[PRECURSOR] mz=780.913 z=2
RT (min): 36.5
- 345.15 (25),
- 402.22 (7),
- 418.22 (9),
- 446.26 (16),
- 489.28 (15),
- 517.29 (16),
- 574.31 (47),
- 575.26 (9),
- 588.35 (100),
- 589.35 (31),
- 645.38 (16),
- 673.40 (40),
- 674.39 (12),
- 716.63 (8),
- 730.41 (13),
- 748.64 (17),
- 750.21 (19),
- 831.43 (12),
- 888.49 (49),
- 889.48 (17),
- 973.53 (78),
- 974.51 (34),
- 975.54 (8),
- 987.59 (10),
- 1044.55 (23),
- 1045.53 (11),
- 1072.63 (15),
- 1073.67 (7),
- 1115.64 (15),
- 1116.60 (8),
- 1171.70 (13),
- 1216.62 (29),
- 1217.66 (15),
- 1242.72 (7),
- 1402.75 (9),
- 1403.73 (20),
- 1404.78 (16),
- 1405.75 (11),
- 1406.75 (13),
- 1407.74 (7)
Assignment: [+229.1629]-DTAGVGGADVVAGSR (prob. 0.99)
Mods: a TMT 6/10/11-plex tag on the N-terminus
Calculated monoisotopic mass: 1559.8106 Da
Explained intensity: 84%
Bond coverage: 10 of 14
Organism: Pelagomonas calceolata
Measured neutral mass: 1559.811 Da
Annotation: b1 345.15 | a2 418.22 | b2 446.26 | y5 or a3 489.28 | b3 517.29 | b4 574.31 | b4 M+1 575.26 | y6 588.35 | y6 M+1 589.35 | a5 645.38 | b5 673.40 | b5 M+1 674.39 | b6 730.41 | y9 831.43 | y10 888.49 | y10 M+1 889.48 | b9 973.53 | b9 M+1 974.51 | y11 987.59 | y12 1044.55 | y12 M+1 1045.53 | b10 1072.63 | b10 M+1 1073.67 | y13 1115.64 | y13 M+1 1116.60 | b11 1171.70 | y14 1216.62 | y14 M+1 1217.66 | b12 1242.72

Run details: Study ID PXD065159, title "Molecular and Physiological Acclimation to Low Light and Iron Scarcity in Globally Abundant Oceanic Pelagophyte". The analysed material came from Pelagomonas calceolata. The digesting enzyme was trypsin. For these measurements the instrument was LTQ Orbitrap Velos and fragmentation was done by CID. Fragment tolerance: 0.5 m/z.